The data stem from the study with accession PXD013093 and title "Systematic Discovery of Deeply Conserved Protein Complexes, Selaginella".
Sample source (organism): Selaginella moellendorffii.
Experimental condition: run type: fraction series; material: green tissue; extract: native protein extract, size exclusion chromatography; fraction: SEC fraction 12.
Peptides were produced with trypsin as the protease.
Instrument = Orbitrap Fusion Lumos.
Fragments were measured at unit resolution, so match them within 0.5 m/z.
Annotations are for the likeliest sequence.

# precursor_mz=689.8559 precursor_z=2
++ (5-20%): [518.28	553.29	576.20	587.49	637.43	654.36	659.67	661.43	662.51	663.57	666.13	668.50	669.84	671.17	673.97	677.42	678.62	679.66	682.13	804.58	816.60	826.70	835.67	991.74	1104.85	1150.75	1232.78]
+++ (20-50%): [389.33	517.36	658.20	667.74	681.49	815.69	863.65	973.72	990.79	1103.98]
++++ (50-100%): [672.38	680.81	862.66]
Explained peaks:
553.29	y_4
862.66	y_7
990.79	y_8
1103.98	y_9
389.33	b_3
517.36	b_4
826.70	b_7
1232.78	b_10
973.72	y_8-NH3
680.81	prec-H2O 2+
518.28	b_4 isotope
863.65	y_7 isotope
991.74	y_8 isotope
1104.85	y_9 isotope
Candidates:
* M(+15.99)QIQPVLDQYK (0.99)
Modifications: oxidation on M1 | Chemical formula: C61H99N15O19S | Precursor mass error: +0.7 ppm | Matched intensity: 47% | Backbone bonds with an ion: 5 of 10 | Neutral mass: 1377.697 Da | Order not shown by the fragments: M1-Q2, P5-L7, D8-Y10